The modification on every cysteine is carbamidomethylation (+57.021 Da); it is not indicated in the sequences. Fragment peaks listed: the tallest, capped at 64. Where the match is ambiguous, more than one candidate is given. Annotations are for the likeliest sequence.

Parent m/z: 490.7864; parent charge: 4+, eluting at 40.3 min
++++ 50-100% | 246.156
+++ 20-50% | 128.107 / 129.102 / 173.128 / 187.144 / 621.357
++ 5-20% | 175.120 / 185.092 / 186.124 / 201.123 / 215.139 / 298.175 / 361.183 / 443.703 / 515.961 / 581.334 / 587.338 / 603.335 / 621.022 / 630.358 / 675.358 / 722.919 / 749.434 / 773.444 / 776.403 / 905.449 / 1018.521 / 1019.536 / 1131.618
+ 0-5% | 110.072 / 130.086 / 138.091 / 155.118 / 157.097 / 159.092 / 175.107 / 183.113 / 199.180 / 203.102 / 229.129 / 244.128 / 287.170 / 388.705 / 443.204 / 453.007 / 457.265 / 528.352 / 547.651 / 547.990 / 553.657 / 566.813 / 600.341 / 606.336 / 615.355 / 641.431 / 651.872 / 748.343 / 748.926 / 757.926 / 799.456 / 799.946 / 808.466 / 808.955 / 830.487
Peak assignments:
| m/z | ion |
|---|---|
| 175.120 | y1 +R |
| 246.156 | y2 +A |
| 361.183 | y3 +D |
| 675.358 | y5 +WK |
| 776.403 | y6 +T |
| 388.705 | y6++ |
| 905.449 | y7 +E |
| 1018.521 | y8 +I |
| 1131.618 | y9 +I |
| 630.358 | y10++ +K |
| 722.919 | y12++ +GK |
| 773.444 | y13++ +T |
| 515.961 | y13+++ |
| 553.657 | y14+++ +L |
| 587.338 | y15+++ +T |
| 621.022 | y16+++ +T |
| 201.123 | b2 +VT |
| 528.352 | b10++ |
| 229.129 | y2-NH3 |
| 621.357 | y10-H2O++ |
| 183.113 | b2-H2O |
| 173.128 | a2 |
| 175.107 | int(TT-CO) |
| 185.092 | int(TT-H2O) |
| 186.124 | int(GK) |
| 187.144 | int(TL-CO) |
| 203.102 | int(TT) |
| 215.139 | int(TL) |
| 244.128 | int(KD) |
| 287.170 | int(TGK) |
| 457.265 | int(IIET) |
| 159.092 | imm W |
Call: VTTLTGKKIIETWKDAR
Confidence: very strong
Other candidates: nothing close
Chemical formula: C88H150N24O26
Error: +0.6 ppm
Share of listed intensity explained: 70%
Bonds covered: 14 of 16
Protein's organism: Homo sapiens
Residues whose order the peaks leave open: G6-K7, W13-K14

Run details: The sample comes from Homo sapiens. The proteins had been digested by trypsin. Fragmentation mode: HCD.